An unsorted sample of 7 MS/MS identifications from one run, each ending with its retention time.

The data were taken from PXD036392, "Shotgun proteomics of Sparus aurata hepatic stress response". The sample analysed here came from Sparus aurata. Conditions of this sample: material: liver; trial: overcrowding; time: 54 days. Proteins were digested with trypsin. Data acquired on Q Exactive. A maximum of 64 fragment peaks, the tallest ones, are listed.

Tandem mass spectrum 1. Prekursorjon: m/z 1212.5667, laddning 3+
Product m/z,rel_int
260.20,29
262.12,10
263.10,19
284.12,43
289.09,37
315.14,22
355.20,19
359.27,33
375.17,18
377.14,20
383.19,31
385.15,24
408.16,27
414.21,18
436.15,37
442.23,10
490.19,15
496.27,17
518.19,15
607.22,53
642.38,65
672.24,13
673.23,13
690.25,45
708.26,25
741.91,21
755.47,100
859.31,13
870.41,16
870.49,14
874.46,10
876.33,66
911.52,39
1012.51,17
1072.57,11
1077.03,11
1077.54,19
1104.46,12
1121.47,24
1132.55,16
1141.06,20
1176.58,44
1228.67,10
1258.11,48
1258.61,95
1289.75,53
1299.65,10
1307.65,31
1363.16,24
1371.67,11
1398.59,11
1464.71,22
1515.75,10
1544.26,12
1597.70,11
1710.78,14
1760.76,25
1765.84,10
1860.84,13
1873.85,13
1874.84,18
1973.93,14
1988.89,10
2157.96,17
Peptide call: [+42.0106]-MDFNGTWQVYAQENYEEFLRAMDLPADVIK
Certainty: 99%
Identified fragments: y(2) = 260.20; FN internal = 262.12; DF internal = 263.10; PAD internal = 284.12; b(2) = 289.09; WQ internal = 315.14; y(3) = 359.27; DFN internal = 377.14; PADV internal = 383.19; a(3) = 408.16; WQV internal = 414.21; b(3) = 436.15; PADVI internal = 496.27; b(5) = 607.22; y(6) = 642.38; b(6)-H2O = 690.25; b(6) = 708.26; y(7) = 755.47; y(8) = 870.49; b(7)-H2O = 876.33; y(17)++ = 1012.51; y(10) = 1072.57; y(18)++ = 1077.03; y(18)++ iso1 = 1077.54; b(9) = 1121.47; y(19)-NH3++ = 1132.55; y(19)++ = 1141.06; y(20)++ = 1176.58; y(11) = 1228.67; y(21)++ = 1258.11; y(21)++ iso1 = 1258.61; y(22)++ = 1307.65; y(23)-NH3++ = 1363.16; y(23)++ = 1371.67; y(24)++ = 1464.71
RT (min): 153.9

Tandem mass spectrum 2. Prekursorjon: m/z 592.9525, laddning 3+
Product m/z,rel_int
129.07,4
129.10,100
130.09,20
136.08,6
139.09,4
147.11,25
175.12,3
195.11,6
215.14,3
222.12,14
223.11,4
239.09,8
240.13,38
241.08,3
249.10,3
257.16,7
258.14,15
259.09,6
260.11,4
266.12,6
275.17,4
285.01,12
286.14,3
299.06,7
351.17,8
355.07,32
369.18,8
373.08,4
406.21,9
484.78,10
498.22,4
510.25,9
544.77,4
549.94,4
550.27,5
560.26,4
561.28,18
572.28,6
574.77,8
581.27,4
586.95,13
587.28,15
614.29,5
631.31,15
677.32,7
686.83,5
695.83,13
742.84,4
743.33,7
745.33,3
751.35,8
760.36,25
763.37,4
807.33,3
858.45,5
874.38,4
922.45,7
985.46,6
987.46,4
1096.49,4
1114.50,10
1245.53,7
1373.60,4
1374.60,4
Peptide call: EKEELEQREAEMQK
Certainty: 99%
Identified fragments: y(1)-H2O = 129.10; y(1)-NH3 = 130.09; y(1) = 147.11; b(2)-H2O = 240.13; EE-H2O internal = 241.08; y(2)-H2O = 257.16; b(2) = 258.14; EE internal = 259.09; MQ internal = 260.11; y(2) = 275.17; b(3)-H2O = 369.18; y(3) = 406.21; b(4)-H2O = 498.22; y(8)++ = 510.25; y(13)+++ = 549.94; y(13)+++ iso1 = 550.27; y(9)++ = 574.77; precursor-H2O+++ = 586.95; precursor-H2O+++ iso1 = 587.28; y(10)++ = 631.31; b(11)-H2O++ = 677.32; y(11)-H2O++ = 686.83; y(11)++ = 695.83; b(12)-H2O++ = 742.84; b(12)-NH3++ = 743.33; y(12)-H2O++ = 751.35; y(12)++ = 760.36
RT (min): 21.3

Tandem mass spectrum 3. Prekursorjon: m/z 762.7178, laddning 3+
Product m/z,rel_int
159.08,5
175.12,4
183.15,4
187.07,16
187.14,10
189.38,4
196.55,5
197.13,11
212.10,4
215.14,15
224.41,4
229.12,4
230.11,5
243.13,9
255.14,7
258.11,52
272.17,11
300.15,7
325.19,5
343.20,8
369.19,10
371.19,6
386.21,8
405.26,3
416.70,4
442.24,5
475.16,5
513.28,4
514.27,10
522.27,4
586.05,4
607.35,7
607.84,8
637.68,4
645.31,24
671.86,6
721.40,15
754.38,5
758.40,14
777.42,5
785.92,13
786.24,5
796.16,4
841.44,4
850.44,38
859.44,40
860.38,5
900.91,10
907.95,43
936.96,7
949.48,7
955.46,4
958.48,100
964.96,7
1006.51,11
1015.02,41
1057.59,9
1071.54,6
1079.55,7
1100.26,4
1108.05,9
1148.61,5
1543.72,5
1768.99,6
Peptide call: AGELTDEEVERVVTIMQNPR
Certainty: 99%
Identified fragments: GE-CO internal = 159.08; y(1) = 175.12; GE internal = 187.07; LT-CO internal = 187.14; LT-H2O internal = 197.13; NP internal = 212.10; LT internal = 215.14; EV internal = 229.12; a(3) = 230.11; EL internal = 243.13; y(2)-NH3 = 255.14; b(3) = 258.11; y(2) = 272.17; GEL internal = 300.15; a(4) = 343.20; y(3)-NH3 = 369.19; b(4) = 371.19; y(3) = 386.21; TDEE internal = 475.16; y(4) = 514.27; y(10)++ = 607.35; y(10)++ iso1 = 607.84; y(5) = 645.31; y(11)++ = 671.86; y(12)++ = 721.40; y(6) = 758.40; y(13)++ = 785.92; y(7)-H2O = 841.44; y(14)++ = 850.44; y(7) = 859.44; y(15)++ = 907.95; y(16)-H2O++ = 949.48; y(16)++ = 958.48; y(17)-NH3++ = 1006.51; y(17)++ = 1015.02; y(9) = 1057.59; y(18)++ = 1079.55; y(19)++ = 1108.05
RT (min): 119.9

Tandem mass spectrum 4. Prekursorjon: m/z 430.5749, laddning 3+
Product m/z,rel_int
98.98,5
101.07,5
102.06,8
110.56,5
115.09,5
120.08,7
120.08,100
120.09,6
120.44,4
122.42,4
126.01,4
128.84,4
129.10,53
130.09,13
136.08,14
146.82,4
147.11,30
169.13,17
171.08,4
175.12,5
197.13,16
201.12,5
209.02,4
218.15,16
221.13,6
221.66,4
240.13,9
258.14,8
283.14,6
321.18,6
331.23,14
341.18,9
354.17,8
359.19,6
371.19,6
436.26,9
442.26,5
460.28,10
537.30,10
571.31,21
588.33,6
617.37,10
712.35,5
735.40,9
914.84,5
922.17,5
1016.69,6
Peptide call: EKPVTFQELAK
Certainty: 99%
Identified fragments: Imm-Q = 101.07; a(1) = 102.06; Imm-F = 120.08; y(1)-H2O = 129.10; y(1)-NH3 = 130.09; y(1) = 147.11; PV-CO internal = 169.13; PV internal = 197.13; y(2)-NH3 = 201.12; y(2) = 218.15; b(2)-H2O = 240.13; b(2) = 258.14; y(3) = 331.23; QEL internal = 371.19; b(4)-H2O = 436.26; y(4) = 460.28; b(5)-H2O = 537.30; y(5)-NH3 = 571.31; y(5) = 588.33; y(6) = 735.40
RT (min): 44.4

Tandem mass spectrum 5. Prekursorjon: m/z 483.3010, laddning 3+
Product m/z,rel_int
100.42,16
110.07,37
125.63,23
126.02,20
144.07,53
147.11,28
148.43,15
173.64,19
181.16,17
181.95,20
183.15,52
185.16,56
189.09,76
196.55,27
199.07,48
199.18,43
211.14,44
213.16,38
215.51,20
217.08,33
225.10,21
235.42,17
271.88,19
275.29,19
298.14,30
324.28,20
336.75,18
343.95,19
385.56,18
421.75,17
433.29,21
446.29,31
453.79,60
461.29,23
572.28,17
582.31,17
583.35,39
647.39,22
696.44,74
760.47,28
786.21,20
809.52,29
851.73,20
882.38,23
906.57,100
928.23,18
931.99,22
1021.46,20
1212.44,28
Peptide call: DTVIIPLLHSVLK
Certainty: 99%
Identified fragments: Imm-H = 110.07; y(1) = 147.11; a(2) = 189.09; b(2)-H2O = 199.07; b(2) = 217.08; b(3)-H2O = 298.14; y(4) = 446.29; y(8)++ = 453.79; PLLH internal = 461.29; y(5) = 583.35; PLLHSV internal = 647.39; y(6) = 696.44; y(7) = 809.52; y(8) = 906.57
RT (min): 135.8

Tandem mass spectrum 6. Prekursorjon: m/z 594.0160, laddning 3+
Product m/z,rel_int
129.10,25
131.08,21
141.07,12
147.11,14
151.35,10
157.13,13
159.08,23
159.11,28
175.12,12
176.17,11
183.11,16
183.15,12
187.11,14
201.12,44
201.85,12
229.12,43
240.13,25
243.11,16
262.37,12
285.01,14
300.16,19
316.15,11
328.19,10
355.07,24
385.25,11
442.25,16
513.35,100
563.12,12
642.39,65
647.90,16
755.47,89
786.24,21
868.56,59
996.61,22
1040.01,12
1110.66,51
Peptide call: ASVEVALNQLLEPIRK
Certainty: 99%
Identified fragments: y(1)-H2O = 129.10; a(2) = 131.08; b(2)-H2O = 141.07; y(1) = 147.11; b(2) = 159.08; SV-CO internal = 159.11; SV internal = 187.11; VE-CO internal = 201.12; VE internal = 229.12; b(3)-H2O = 240.13; NQ internal = 243.11; EVA internal = 300.16; SVE internal = 316.15; VEV internal = 328.19; y(4) = 513.35; y(5) = 642.39; y(11)++ = 647.90; y(6) = 755.47; y(7) = 868.56; y(8) = 996.61; y(9) = 1110.66
RT (min): 122.7

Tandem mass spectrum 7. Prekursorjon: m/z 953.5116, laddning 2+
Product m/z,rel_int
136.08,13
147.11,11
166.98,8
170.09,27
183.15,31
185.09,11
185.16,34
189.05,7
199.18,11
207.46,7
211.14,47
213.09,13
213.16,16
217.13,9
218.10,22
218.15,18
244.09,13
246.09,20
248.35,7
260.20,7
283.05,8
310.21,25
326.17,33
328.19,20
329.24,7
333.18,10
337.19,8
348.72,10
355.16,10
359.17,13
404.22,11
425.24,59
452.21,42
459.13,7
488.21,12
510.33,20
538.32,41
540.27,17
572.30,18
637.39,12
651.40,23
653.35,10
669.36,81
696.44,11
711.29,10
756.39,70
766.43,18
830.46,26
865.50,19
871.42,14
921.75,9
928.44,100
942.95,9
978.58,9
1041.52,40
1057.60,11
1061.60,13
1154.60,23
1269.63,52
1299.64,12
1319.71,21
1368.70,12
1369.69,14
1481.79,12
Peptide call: IVDPLVDLLGDSPPAADAK
Certainty: 99%
Identified fragments: y(1) = 147.11; PL-CO internal = 183.15; SP internal = 185.09; a(2) = 185.16; PL internal = 211.14; DP internal = 213.09; b(2) = 213.16; y(2) = 218.15; PLV internal = 310.21; DPL internal = 326.17; b(3) = 328.19; y(3) = 333.18; PPAA internal = 337.19; PAAD internal = 355.16; y(4) = 404.22; b(4) = 425.24; PPAAD internal = 452.21; a(5) = 510.33; b(5) = 538.32; y(6) = 572.30; b(6) = 637.39; PLVDLL internal = 651.40; y(7) = 669.36; y(8) = 756.39; b(8) = 865.50; y(9) = 871.42; y(10) = 928.44; b(9) = 978.58; y(11) = 1041.52; y(12) = 1154.60; y(13) = 1269.63; y(14) = 1368.70; y(14) iso1 = 1369.69; y(15) = 1481.79
RT (min): 141.9